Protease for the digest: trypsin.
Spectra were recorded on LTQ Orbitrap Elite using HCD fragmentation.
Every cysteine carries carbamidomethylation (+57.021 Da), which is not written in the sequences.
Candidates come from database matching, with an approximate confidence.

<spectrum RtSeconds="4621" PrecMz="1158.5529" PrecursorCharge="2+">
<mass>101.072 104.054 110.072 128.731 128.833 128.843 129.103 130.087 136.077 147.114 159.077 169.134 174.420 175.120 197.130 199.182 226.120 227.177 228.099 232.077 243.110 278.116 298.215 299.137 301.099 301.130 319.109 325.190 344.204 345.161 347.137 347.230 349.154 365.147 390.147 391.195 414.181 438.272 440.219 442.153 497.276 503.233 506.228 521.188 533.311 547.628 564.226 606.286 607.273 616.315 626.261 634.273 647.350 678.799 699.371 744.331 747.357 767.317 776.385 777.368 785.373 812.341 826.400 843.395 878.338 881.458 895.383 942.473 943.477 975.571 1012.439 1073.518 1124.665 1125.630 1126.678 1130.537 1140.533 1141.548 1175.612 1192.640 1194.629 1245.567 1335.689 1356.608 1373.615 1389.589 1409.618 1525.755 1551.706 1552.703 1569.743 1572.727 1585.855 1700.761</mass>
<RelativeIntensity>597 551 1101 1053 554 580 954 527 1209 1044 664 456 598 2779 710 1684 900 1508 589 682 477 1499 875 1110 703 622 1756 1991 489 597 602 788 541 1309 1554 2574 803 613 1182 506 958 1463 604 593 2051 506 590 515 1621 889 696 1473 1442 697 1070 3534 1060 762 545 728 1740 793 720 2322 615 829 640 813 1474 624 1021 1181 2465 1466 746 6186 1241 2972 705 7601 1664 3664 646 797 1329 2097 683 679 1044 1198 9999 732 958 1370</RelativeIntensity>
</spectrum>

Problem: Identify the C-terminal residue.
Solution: Arginine, symbol R.

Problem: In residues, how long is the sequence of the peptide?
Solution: It has 21 residues.

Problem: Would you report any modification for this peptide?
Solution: Yes, the peptide bears deamidation on N11.

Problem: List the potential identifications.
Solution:
#1 LIASCAMPVQN[+0.9840]GMVVHTDSER [confident, 99%]

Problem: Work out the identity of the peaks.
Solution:
* 1569.743 = y14
* 1130.537 = y10
* 1245.567 = y11
* 744.331 = y6
* 175.120 = y1
* 391.195 = y3
* 843.395 = y7
* 325.190 = int. PVQ
* 319.109 = int. ASC
* 785.373 = y14^2+
* 199.182 = a2
* 607.273 = y5
* 390.147 = int. ASCA
* 227.177 = b2
* 943.477 = b9
* 1700.761 = y15
* 1373.615 = y12
* 1552.703 = y14-NH3
* 440.219 = int. PVQN[+0.9840]
* 1073.518 = y9
* 110.072 = H immonium
* 747.357 = b7
* 616.315 = b6
* 298.215 = b3
* 942.473 = y8
* 1356.608 = b13-H2O
* 826.400 = b8-H2O
* 197.130 = int. PV
* 301.099 = int. ASC-H2O
* 678.799 = y12-NH3^2+
* 232.077 = int. CA
* 159.077 = int. AS
* 506.228 = y4
* 101.072 = Q immonium
* 104.054 = M immonium
* 169.134 = int. PV-CO

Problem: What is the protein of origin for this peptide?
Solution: NADH-ubiquinone oxidoreductase 78 kDa subunit, mitochondrial (CAALFM_CR10140WA, A0A1D8PU51), residues 82 to 102.